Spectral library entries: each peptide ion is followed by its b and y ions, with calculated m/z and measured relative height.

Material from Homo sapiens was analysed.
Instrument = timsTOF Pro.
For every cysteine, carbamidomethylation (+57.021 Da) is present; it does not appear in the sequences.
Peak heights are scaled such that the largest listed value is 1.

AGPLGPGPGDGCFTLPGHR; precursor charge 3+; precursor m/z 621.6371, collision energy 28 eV
BEGIN PEAKS
	[226.119, 0.99] b3
	[290.172, 0.65] y5^2
	[339.203, 0.60] b4
	[369.199, 0.33] y3
	[396.224, 0.76] b5
	[466.252, 0.81] y4
	[522.756, 0.88] y9^2
	[550.298, 0.39] b7
	[579.336, 0.68] y5
	[580.269, 0.71] y10^2
	[657.306, 0.55] y12^2
	[680.384, 0.35] y6
	[685.817, 0.25] y13^2
	[734.344, 0.80] y14^2
	[762.854, 1.00] y15^2
	[819.396, 0.77] y16^2
	[819.400, 0.68] b10
	[827.452, 0.65] y7
	[876.421, 0.90] b11
	[896.433, 0.65] y18^2
	[1036.452, 0.58] b12
	[1044.504, 0.31] y9
	[1159.531, 0.69] y10
	[1370.627, 0.21] y13
END PEAKS

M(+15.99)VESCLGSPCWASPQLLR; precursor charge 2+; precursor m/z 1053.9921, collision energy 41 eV
BEGIN PEAKS
	[247.111, 1.00] b2
	[376.154, 0.28] b3
	[623.216, 0.75] b5
	[626.398, 0.63] y5
	[713.430, 0.48] y6
	[736.300, 0.44] b6
	[784.468, 0.56] y7
	[880.354, 0.24] b8
	[1137.437, 0.39] b10
	[1227.630, 0.41] y10
	[1314.662, 0.14] y11
	[1323.517, 0.47] b11
	[1371.684, 0.35] y12
END PEAKS

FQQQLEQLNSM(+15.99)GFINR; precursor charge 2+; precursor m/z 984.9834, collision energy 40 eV
BEGIN PEAKS
	[276.134, 0.52] b2
	[402.246, 0.80] y3
	[404.193, 0.88] b3
	[532.251, 0.60] b4
	[549.314, 0.94] y4
	[606.336, 1.00] y5
	[645.336, 1.00] b5
	[753.371, 0.47] y6
	[774.378, 0.99] b6
	[840.403, 0.70] y7
	[902.437, 0.55] b7
	[954.446, 0.89] y8
	[1015.521, 0.75] b8
	[1067.530, 0.82] y9
	[1195.589, 0.54] y10
	[1437.715, 0.60] y12
END PEAKS

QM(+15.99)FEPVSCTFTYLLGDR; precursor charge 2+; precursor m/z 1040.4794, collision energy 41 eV
BEGIN PEAKS
	[347.167, 0.73] y3
	[423.170, 0.35] b3
	[460.251, 0.83] y4
	[552.212, 0.87] b4
	[573.336, 0.60] y5
	[736.399, 0.67] y6
	[748.333, 1.00] b6
	[835.365, 0.90] b7
	[837.446, 0.91] y7
	[984.515, 0.37] y8
	[995.396, 0.81] b8
	[1085.563, 0.06] y9
	[1332.625, 0.36] y11
END PEAKS

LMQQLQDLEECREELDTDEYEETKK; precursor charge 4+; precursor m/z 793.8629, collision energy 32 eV
BEGIN PEAKS
	[245.132, 0.27] b2
	[317.674, 0.05] y5^2
	[373.190, 0.40] b3
	[463.727, 0.67] y7^2
	[501.249, 0.64] b4
	[505.298, 0.56] y4
	[521.240, 0.21] y8^2
	[571.764, 0.45] y9^2
	[614.333, 0.41] b5
	[629.278, 0.72] y10^2
	[634.341, 0.43] y5
	[742.392, 0.29] b6
	[750.341, 0.61] y12^2
	[797.404, 0.36] y6
	[837.385, 1.00] b13^2
	[857.419, 0.26] b7
	[926.447, 0.39] y7
	[1015.962, 0.30] b16^2
	[1037.449, 0.23] y16^2
	[1041.474, 0.19] y8
	[1123.999, 0.27] b18^2
	[1142.521, 0.28] y9
	[1158.513, 0.37] y18^2
	[1216.026, 0.35] y19^2
	[1257.548, 0.27] y10
	[1280.056, 0.51] y20^2
END PEAKS

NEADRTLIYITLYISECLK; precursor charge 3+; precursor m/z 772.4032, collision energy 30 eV
BEGIN PEAKS
	[620.336, 0.82] y10^2
	[645.838, 0.52] b11^2
	[749.386, 0.90] y6
	[912.450, 0.75] y7
	[913.474, 0.60] b8
	[1025.534, 1.00] y8
	[1126.581, 0.48] y9
END PEAKS

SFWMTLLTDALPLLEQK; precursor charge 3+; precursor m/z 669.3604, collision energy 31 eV
BEGIN PEAKS
	[235.108, 0.45] b2
	[421.187, 0.67] b3
	[517.298, 1.00] y4
	[653.275, 0.45] b5
	[727.435, 0.61] y6
	[766.359, 0.87] b6
	[840.519, 0.43] y7
	[879.443, 0.81] b7
	[911.556, 0.24] y8
	[1026.583, 0.31] y9
END PEAKS

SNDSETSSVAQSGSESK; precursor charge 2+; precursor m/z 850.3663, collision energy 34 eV
BEGIN PEAKS
	[404.141, 0.59] b4
	[450.219, 0.87] y4
	[594.273, 0.60] y6
	[793.369, 0.47] y8
	[892.437, 0.56] y9
	[979.469, 1.00] y10
END PEAKS

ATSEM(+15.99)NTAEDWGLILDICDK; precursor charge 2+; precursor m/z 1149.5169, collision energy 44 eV
BEGIN PEAKS
	[422.170, 0.96] y3
	[535.254, 1.00] y4
	[536.202, 0.56] b5
	[650.245, 0.08] b6
	[650.281, 0.66] y5
	[763.365, 0.79] y6
	[822.330, 0.39] b8
	[876.450, 0.63] y7
	[951.372, 0.59] b9
	[1046.555, 0.47] y9
	[1066.399, 0.32] b10
	[1232.634, 0.59] y10
	[1252.479, 0.36] b11
	[1422.584, 0.19] b13
	[1535.668, 0.48] b14
END PEAKS

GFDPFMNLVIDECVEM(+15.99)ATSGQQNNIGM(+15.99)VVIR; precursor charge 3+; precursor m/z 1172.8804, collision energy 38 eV
BEGIN PEAKS
	[288.203, 0.48] y2
	[320.124, 0.83] b3
	[387.271, 0.53] y3
	[486.340, 0.69] y4
	[633.375, 0.60] y5
	[644.346, 0.79] y11^2
	[690.397, 0.78] y6
	[695.286, 0.08] b6
	[716.372, 0.56] y13^2
	[766.896, 1.00] y14^2
	[802.415, 0.70] y15^2
	[803.481, 0.76] y7
	[809.329, 0.61] b7
	[875.932, 0.86] y16^2
	[917.524, 0.73] y8
	[922.413, 0.82] b8
	[940.454, 0.46] y17^2
	[989.988, 0.75] y18^2
	[1021.481, 0.19] b9
	[1031.567, 0.20] y9
	[1134.525, 0.87] y20^2
	[1134.565, 0.45] b10
	[1159.625, 0.73] y10
	[1192.038, 0.53] y21^2
	[1298.114, 0.51] y23^2
	[1344.705, 0.37] y12
	[1354.656, 0.44] y24^2
END PEAKS

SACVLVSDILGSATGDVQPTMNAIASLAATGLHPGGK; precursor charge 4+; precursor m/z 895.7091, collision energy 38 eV
BEGIN PEAKS
	[358.208, 0.61] y4
	[495.267, 0.36] y5
	[531.260, 1.00] b5
	[554.809, 0.65] y12^2
	[590.328, 0.83] y13^2
	[608.352, 0.57] y6
	[630.328, 0.46] b6
	[665.373, 0.45] y7
	[717.360, 0.33] b7
	[832.387, 0.47] b8
	[837.458, 0.37] y9
	[903.980, 0.65] y19^2
	[908.495, 0.64] y10
	[945.471, 0.44] b9
	[968.009, 0.61] y20^2
	[1017.544, 0.33] y21^2
	[1021.579, 0.38] y11
	[1058.555, 0.48] b10
	[1103.568, 0.45] y23^2
	[1108.611, 0.24] y12
	[1363.769, 0.07] y15
END PEAKS